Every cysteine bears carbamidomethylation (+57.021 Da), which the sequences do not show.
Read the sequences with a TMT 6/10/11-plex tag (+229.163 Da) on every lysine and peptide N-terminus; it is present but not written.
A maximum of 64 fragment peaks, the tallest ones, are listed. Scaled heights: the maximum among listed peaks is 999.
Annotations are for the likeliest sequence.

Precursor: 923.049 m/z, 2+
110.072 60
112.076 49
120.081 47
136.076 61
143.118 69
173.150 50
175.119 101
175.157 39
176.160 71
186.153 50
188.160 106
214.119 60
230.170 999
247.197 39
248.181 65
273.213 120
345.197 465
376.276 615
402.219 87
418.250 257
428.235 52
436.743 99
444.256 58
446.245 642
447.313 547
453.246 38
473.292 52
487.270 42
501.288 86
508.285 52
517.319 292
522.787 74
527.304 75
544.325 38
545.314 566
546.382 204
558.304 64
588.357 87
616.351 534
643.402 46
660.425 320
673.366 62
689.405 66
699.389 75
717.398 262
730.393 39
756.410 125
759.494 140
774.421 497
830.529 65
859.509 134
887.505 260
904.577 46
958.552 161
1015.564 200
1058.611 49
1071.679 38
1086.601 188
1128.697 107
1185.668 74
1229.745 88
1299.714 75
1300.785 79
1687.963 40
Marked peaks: 214.119 = internal-VN; 230.170 = whole tag; 345.197 = b1; 376.276 = y1; 418.250 = a2; 428.235 = b2-H2O; 446.245 = b2; 447.313 = y2; 517.319 = a3; 527.304 = b3-H2O; 545.314 = b3; 546.382 = y3; 588.357 = a4; 616.351 = b4; 643.402 = y4-NH3; 660.425 = y4; 689.405 = a5; 699.389 = b5-H2O; 717.398 = b5; 756.410 = b6-H2O; 759.494 = y5; 774.421 = b6; 830.529 = y6; 859.509 = a7; 887.505 = b7; 1015.564 = b9; 1058.611 = a10; 1071.679 = y9; 1086.601 = b10; 1128.697 = y10; 1185.668 = b11; 1229.745 = y11; 1299.714 = b12; 1300.785 = y12
Candidate sequences: {"DTVATGLAGAVNVAK": "very high"}
Intensity explained: 81%
From protein: Perilipin-4 (Plin4, O88492)
Position in protein: 198-212
Species: Mus musculus
Precursor neutral mass: 1844.083 Da

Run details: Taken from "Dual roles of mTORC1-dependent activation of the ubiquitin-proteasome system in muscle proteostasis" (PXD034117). Sample organism: Mus musculus. Conditions of this sample: material: skeletal muscle. Enzymatic digestion was performed using trypsin. Spectra from Q Exactive HF.